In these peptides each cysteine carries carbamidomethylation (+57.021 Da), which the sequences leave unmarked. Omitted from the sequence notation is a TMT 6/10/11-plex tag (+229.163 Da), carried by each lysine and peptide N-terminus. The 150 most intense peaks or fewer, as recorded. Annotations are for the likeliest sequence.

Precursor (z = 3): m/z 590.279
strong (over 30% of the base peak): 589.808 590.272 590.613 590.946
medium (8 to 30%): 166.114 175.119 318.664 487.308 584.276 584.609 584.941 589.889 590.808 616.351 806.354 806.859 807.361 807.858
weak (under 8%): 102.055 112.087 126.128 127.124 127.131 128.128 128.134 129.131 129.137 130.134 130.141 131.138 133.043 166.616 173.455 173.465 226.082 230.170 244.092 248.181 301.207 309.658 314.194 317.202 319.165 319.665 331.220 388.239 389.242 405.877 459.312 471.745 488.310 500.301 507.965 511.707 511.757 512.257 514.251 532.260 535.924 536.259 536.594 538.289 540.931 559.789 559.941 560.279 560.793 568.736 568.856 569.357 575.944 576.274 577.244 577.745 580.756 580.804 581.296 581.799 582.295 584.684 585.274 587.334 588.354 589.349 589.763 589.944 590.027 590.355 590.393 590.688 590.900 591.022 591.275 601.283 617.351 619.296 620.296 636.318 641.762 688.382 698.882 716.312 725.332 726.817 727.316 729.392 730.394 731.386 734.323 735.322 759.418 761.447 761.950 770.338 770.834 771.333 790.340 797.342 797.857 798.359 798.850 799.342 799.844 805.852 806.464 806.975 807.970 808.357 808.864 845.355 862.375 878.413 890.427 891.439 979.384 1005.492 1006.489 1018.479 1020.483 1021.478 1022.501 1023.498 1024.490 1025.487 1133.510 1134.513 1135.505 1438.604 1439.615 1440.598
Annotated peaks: 175.119 (y1 +R), 331.220 (y2 +R), 166.114 (y2(2+)), 636.318 (y4 +SW(+31.99)), 318.664 (y4(2+)), 577.244 (y8(2+)), 641.762 (y9(2+) +E), 726.817 (y11(2+) +AV), 317.202 (b1 +S), 388.239 (b2 +A), 487.308 (b3 +V), 616.351 (b4 +E), 730.394 (b5 +N), 890.427 (b6 +C), 1018.479 (b7 +Q), 1133.510 (b8 +D), 1438.604 (b10 +SW(+31.99)), 797.857 (b11(2+) +R), 314.194 (y2-NH3), 532.260 (y3-NH3), 619.296 (y4-NH3), 309.658 (y4-H2O(2+)), 734.323 (y5-NH3), 862.375 (y6-NH3), 511.707 (y7-NH3(2+)), 459.312 (a3), 588.354 (a4), 584.276 (precursor-H2O(3+)), 584.609 (precursor-NH3(3+)), 226.082 (int EN-H2O), 244.092 (int EN), 102.055 (E immonium), 112.087 (R-NH3 immonium), 133.043 (C(cam) immonium), 230.170 (whole tag), 126.128 (reporter ion), 127.124 (reporter ion), 127.131 (reporter ion), 128.128 (reporter ion), 128.134 (reporter ion), 129.131 (reporter ion), 129.137 (reporter ion), 130.134 (reporter ion), 130.141 (reporter ion), 131.138 (reporter ion), 166.616 (y2(2+) iso1), 319.165 (y4(2+) iso1), 319.665 (y4(2+) iso2), 389.242 (b2 iso1), 488.310 (b3 iso1), 577.745 (y8(2+) iso1), 584.941 (precursor-NH3(3+) iso1), 585.274 (precursor-NH3(3+) iso2), 617.351 (b4 iso1), 620.296 (y4-NH3 iso1), 727.316 (y11(2+) iso1), 735.322 (y5-NH3 iso1), 798.359 (b11(2+) iso1), 1134.513 (b8 iso1), 1439.615 (b10 iso1)
Interpretation: SAVENCQDSW(+31.99)RR
Confidence: good
Modified residues: dioxidation on W10; Molecular formula: C68[13C]4H114N23[15N]O26S; Backbone bonds with an ion: 10 of 11; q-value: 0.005; Protein: 6-phosphogluconate dehydrogenase, decarboxylating (PGD, P52209); Residues: 397-408; Precursor neutral mass: 1767.815 Da; Order not fixed by the main ion series: S9-W10

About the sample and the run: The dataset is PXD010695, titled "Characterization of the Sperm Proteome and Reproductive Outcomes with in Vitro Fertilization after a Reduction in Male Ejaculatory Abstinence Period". The sample derives from Homo sapiens. Recorded for this sample: material: sperm from semen; clinical group: normal. Enzyme used for proteolysis: trypsin. Instrument: Orbitrap Fusion; fragmentation: HCD.